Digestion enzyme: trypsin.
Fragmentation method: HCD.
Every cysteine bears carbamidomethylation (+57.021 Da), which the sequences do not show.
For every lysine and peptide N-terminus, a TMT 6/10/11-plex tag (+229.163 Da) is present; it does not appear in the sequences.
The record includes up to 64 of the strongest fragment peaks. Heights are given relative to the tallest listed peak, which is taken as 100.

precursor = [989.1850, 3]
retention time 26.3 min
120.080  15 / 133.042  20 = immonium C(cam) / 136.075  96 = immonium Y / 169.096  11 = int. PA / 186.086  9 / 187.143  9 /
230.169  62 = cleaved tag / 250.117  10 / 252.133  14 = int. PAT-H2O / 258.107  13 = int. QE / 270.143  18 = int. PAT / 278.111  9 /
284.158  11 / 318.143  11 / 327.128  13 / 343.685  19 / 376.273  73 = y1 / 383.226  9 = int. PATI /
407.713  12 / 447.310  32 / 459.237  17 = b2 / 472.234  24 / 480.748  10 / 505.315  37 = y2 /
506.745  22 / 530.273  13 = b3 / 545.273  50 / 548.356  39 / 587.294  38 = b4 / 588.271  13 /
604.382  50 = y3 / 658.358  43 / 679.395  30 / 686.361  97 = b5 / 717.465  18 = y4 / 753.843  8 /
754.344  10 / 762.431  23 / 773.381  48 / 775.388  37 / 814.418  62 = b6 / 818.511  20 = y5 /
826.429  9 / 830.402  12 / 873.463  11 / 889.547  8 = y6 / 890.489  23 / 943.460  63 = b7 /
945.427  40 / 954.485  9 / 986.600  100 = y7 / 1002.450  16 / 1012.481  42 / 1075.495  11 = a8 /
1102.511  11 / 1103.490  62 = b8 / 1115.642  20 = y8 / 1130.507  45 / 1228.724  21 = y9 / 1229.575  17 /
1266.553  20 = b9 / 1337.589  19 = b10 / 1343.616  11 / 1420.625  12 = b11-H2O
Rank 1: NDAGVQECYATLSVLEPATIVEK
Probability correct: 99%
Mods: only the fixed ones | Elemental formula: C124[13C]8H215N29[15N]2O43S | Monoisotopic mass: 2964.5520 Da | Precursor mass error: -6.3 ppm | Explained intensity: 57% | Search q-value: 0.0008 | Precursor neutral mass: 2964.533 Da